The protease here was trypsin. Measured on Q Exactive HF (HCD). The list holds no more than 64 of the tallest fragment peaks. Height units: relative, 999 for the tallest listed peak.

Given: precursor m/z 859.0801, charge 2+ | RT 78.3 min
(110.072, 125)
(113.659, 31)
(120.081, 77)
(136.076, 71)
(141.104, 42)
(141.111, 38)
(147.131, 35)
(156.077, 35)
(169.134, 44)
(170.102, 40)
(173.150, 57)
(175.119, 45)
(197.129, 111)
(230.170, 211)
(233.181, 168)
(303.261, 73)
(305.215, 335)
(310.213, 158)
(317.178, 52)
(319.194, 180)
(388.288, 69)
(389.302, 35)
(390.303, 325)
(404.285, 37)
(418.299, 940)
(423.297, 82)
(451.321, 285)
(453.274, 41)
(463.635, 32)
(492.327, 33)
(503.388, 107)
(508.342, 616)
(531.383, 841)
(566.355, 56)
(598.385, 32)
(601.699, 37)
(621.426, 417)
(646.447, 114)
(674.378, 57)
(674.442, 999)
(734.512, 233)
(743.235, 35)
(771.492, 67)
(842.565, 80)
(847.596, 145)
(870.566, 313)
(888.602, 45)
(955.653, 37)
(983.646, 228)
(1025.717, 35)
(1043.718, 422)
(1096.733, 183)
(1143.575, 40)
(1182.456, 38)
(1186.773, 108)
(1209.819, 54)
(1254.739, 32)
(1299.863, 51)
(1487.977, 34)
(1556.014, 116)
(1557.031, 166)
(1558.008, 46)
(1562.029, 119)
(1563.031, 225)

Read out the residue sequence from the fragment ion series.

Precursor m/z = 859.0801, charge = 2+, neutral mass = 1716.146 Da.

Beginning at water plus a proton (19.018), read the y ions from the C-terminus:
y1 451.321: +432.303 = K(+304.21)
y2 508.342: +57.021 = G
y3 621.426: +113.084 = L/I
y4 734.512: +113.086 = L/I
y5 847.596: +113.084 = L/I
y7 1043.718: +196.122 = perhaps P + V (order unknown)
y8 1186.773: +143.055 = E(+14.02)
y9 1299.863: +113.090 = L/I
Whole peptide (MH+) minus the last y ion: 417.29 = L/I with the terminal +304.21

With a proton (1.007) as the starting point, the b ladder from the N-terminus reads:
b1 418.299: +417.292 = L/I with the terminal +304.21
b2 531.383: +113.084 = L/I
b3 674.442: +143.059 = E(+14.02)
b4 771.492: +97.050 = P
b5 870.566: +99.074 = V
b6 983.646: +113.080 = L/I
b7 1096.733: +113.087 = L/I
b8 1209.819: +113.086 = L/I
Going from the last b ion to the whole peptide (MH+ minus water): 489.32 = perhaps G + K(+304.21) (order unknown)

[TMTpro]-LLE[Methyl]PVLLLGK[TMTpro] matches; calculated mass 1716.141 Da. Telling L from I takes more than these masses.

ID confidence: 0.90
Peak annotations: 169.134 -> internal PV-CO | 197.129 -> internal PV | 305.215 -> whole tag | 310.213 -> internal PVL | 390.303 -> a1+ | 418.299 -> b1+ | 423.297 -> internal PVLL | 451.321 -> y1+ | 453.274 -> internal LE[Methyl]PV | 503.388 -> a2+ | 508.342 -> y2+ | 531.383 -> b2+ | 621.426 -> y3+ | 646.447 -> a3+ | 674.442 -> b3+ | 734.512 -> y4+ | 771.492 -> b4+ | 842.565 -> a5+ | 847.596 -> y5+ | 870.566 -> b5+ | 955.653 -> a6+ | 983.646 -> b6+ | 1043.718 -> y7+ | 1096.733 -> b7+ | 1186.773 -> y8+ | 1209.819 -> b8+ | 1299.863 -> y9+